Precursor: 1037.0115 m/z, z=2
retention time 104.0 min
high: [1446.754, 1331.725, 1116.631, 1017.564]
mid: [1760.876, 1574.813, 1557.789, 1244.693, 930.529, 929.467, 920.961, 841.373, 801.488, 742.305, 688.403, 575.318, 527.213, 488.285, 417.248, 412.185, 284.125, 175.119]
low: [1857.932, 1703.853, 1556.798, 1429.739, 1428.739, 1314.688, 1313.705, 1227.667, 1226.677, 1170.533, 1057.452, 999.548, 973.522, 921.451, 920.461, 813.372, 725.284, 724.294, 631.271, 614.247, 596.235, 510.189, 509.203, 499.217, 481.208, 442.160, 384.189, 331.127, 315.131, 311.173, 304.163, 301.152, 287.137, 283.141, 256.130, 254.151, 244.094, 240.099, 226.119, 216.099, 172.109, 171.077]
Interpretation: SGAPGEQDSQVSEILSALER, very strong, 99%
Mods: none | Precursor mass error: +3.0 ppm | Source protein: EMILIN-1 (EMILIN1, Q9Y6C2) | Protein positions: 483-502 | Taxon: Homo sapiens | Cleavage: one end was not made by the enzyme | Order not shown by the fragments: S1-A3
Peak labels: 175.119 is y_1, 304.163 is y_2, 417.248 is y_3, 488.285 is y_4, 575.318 is y_5, 688.403 is y_6, 801.488 is y_7, 930.529 is y_8, 1017.564 is y_9, 1116.631 is y_10, 1244.693 is y_11, 1331.725 is y_12, 1446.754 is y_13, 1574.813 is y_14, 1703.853 is y_15, 1760.876 is y_16, 1857.932 is y_17, 929.467 is y_17++, 216.099 is b_3, 499.217 is b_6, 742.305 is b_8, 287.137 is y_2-NH3, 999.548 is y_9-H2O, 1226.677 is y_11-H2O, 1227.667 is y_11-NH3, 1313.705 is y_12-H2O, 1314.688 is y_12-NH3, 1428.739 is y_13-H2O, 1556.798 is y_14-H2O, 1557.789 is y_14-NH3, 920.461 is y_17-H2O++, 920.961 is y_17-NH3++, 481.208 is b_6-H2O, 724.294 is b_8-H2O, 725.284 is b_8-NH3, 226.119 is internal GAP, 244.094 is internal QD, 283.141 is internal GAPG, 284.125 is internal PGE, 315.131 is internal GEQ, 331.127 is internal QDS, 412.185 is internal PGEQ, 527.213 is internal PGEQD, 614.247 is internal PGEQDS, 1429.739 is y_13-H2O iso1

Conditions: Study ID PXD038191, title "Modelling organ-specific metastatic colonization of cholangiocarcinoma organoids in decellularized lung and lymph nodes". Species: Homo sapiens. Recorded for this sample: material: decellularized lung tissue. Cleavage enzyme: trypsin. Instrument: Orbitrap Fusion Lumos; fragmentation: HCD.